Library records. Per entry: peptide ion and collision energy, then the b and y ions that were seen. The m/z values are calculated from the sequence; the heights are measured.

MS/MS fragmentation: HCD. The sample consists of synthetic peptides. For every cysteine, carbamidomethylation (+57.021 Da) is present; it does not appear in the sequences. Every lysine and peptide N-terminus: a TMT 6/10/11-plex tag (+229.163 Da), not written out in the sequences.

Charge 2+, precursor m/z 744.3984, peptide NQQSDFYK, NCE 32
344.213 330 b1
376.276 569 y1
472.272 350 b2
539.339 270 y2
600.330 310 b3
686.407 999 y3
801.434 180 y4
802.389 979 b5
888.466 370 y5
949.458 350 b6
1016.525 230 y6
1112.521 230 b7
1144.584 180 y7

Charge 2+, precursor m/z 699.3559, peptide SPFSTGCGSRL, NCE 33
132.102 10 y1
288.203 40 y2
317.202 999 b1
375.235 10 y3
432.257 50 y4
541.258 90 y10²⁺
561.323 120 b3
592.287 30 y5
633.809 270 b10²⁺
648.355 140 b4
649.309 90 y6
749.403 100 b5
750.356 70 y7
806.425 90 b6
837.388 100 y8
966.455 80 b7
984.457 70 y9
1023.477 50 b8
1081.510 709 y10
1110.509 50 b9

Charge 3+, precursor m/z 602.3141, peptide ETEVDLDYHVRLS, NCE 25
106.050 50 y1
110.071 140 imm. H
219.134 50 y2
306.185 340 y5²⁺
375.235 300 y3
387.716 999 y6²⁺
445.230 190 y7²⁺
474.303 410 y4
501.772 949 y8²⁺
559.285 100 y9²⁺
589.303 350 b3
608.820 80 y10²⁺
611.362 549 y5
666.319 290 b9²⁺
688.371 210 b4
715.854 130 b10²⁺
774.426 230 y6
803.398 789 b5
889.453 260 y7
916.482 60 b6
1002.537 70 y8
1031.509 450 b7
1194.573 100 b8

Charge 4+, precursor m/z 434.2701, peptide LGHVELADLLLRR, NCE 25
175.119 90 y1
222.656 10 y3²⁺
269.171 559 b3²⁺
279.198 10 y4²⁺
318.705 170 b4²⁺
331.220 10 y2
335.740 829 y5²⁺
343.254 20 b1
383.226 330 b5²⁺
393.253 30 y6²⁺
399.915 90 y10³⁺
400.276 200 b2
428.772 170 y7²⁺
439.768 100 b6²⁺
444.304 30 y3
445.602 20 y11³⁺
464.609 10 y12³⁺
475.287 40 b7²⁺
485.314 539 y8²⁺
520.654 40 b12³⁺
532.801 420 b8²⁺
537.335 569 b3
549.835 999 y9²⁺
589.343 30 b9²⁺
599.369 450 y10²⁺
636.403 30 b4
696.410 10 y12²⁺
765.446 20 b5

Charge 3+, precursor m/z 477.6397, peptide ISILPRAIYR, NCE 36
175.119 719 y1
338.182 90 y2
343.254 180 b1
388.232 150 y6²⁺
430.286 749 b2
444.774 50 y7²⁺
451.266 100 y3
455.308 250 b6²⁺
490.826 150 b7²⁺
501.316 50 y8²⁺
522.303 360 y4
543.370 999 b3
544.832 340 y9²⁺
547.368 260 b8²⁺
628.900 230 b9²⁺
656.454 310 b4
775.457 50 y6
888.541 20 y7
1088.657 20 y9

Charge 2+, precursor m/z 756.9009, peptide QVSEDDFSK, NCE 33
358.229 999 b1
376.276 260 y1
457.297 420 b2
463.308 210 y2
544.329 120 b3
610.376 569 y3
673.372 110 b4
725.403 310 y4
788.399 260 b5
840.430 110 y5
903.426 290 b6
969.473 40 y6
1050.494 40 b7
1056.505 190 y7
1137.526 40 b8
1155.573 170 y8

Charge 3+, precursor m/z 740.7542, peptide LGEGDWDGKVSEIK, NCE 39
343.254 410 b1
376.276 619 y1
400.276 140 b2
489.360 360 y2
529.318 220 b3
581.384 50 y6²⁺
586.340 50 b4
609.895 999 y7²⁺
618.402 100 y3
667.408 60 y8²⁺
701.367 559 b5
705.434 330 y4
708.880 180 b9²⁺
758.414 80 b10²⁺
760.448 280 y9²⁺
801.930 50 b11²⁺
804.503 150 y5
817.961 10 y10²⁺
846.472 80 y11²⁺
866.451 120 b12²⁺
887.446 40 b6
910.993 30 y12²⁺
922.993 50 b13²⁺
939.504 130 y13²⁺
1002.473 370 b7
1059.495 30 b8
1218.782 20 y7
1333.809 10 y8

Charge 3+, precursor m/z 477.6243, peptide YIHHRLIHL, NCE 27
132.102 125 y1
269.161 219 y2
322.192 31 b3²⁺
382.245 62 y3
393.234 31 b1
394.748 94 y6²⁺
463.278 125 y7²⁺
468.772 94 b5²⁺
506.318 156 b2
525.314 219 b6²⁺
581.856 999 b7²⁺
643.377 156 b3
650.385 780 b8²⁺
788.489 62 y6

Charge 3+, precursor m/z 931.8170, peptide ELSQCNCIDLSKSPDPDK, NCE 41
359.213 460 b1
376.276 709 y1
472.297 220 b2
491.303 80 y2
559.329 160 b3
588.355 999 y3
666.382 40 y8²⁺
687.387 140 b4
703.382 20 y4
722.924 40 y9²⁺
800.435 100 y5
847.418 60 b5
887.467 70 y6
961.461 60 b6
1103.548 30 b15²⁺
1121.492 70 b7
1349.603 70 b9

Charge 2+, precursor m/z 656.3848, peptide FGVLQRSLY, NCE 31
182.081 190 y1
295.165 100 y2
377.239 340 b1
434.260 180 b2
465.790 669 b6²⁺
509.306 599 b7²⁺
533.328 679 b3
538.298 70 y4
565.848 739 b8²⁺
646.413 849 b4
666.357 130 y5
774.471 480 b5
779.441 340 y6
878.509 130 y7
935.531 999 y8

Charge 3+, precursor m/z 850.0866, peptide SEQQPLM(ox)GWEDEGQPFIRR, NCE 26
175.119 200 y1
344.716 133 y5²⁺
437.256 400 y7²⁺
446.245 67 b2
501.778 999 y8²⁺
559.291 200 y9²⁺
574.303 67 b3
702.362 333 b4
912.499 67 b6
1187.570 67 b18²⁺
1546.704 67 b11

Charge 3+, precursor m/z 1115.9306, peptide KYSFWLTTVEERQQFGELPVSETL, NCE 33
132.102 57 y1
233.150 333 y2
449.224 46 y4
492.800 69 b4²⁺
585.839 149 b5²⁺
587.428 80 b1
642.381 241 b6²⁺
645.345 505 y6
692.905 115 b7²⁺
743.429 149 b8²⁺
758.429 57 y7
792.963 46 b9²⁺
857.484 92 b10²⁺
922.006 57 b11²⁺
984.592 46 b4
1000.056 80 b12²⁺
1064.086 57 b13²⁺
1128.115 126 b14²⁺
1201.649 149 b15²⁺
1230.160 46 b16²⁺
1294.681 999 b17²⁺
1351.223 884 b18²⁺
1399.750 57 b19²⁺
1449.284 115 b20²⁺

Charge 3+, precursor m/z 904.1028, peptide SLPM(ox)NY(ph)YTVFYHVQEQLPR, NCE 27
175.119 133 y1
272.172 581 y2
317.202 204 b1
385.256 173 y3
430.286 958 b2
503.775 693 y8²⁺
513.314 316 y4
585.307 560 y9²⁺
642.357 326 y5
658.841 805 y10²⁺
708.375 306 y11²⁺
770.416 907 y6
869.484 999 y7
921.412 489 b12²⁺
970.946 347 b13²⁺
1006.543 755 y8
1141.011 489 y17²⁺
1169.606 530 y9
1220.068 275 b17²⁺
1316.675 285 y10
1394.626 224 b9
1541.695 143 b10
1704.758 173 b11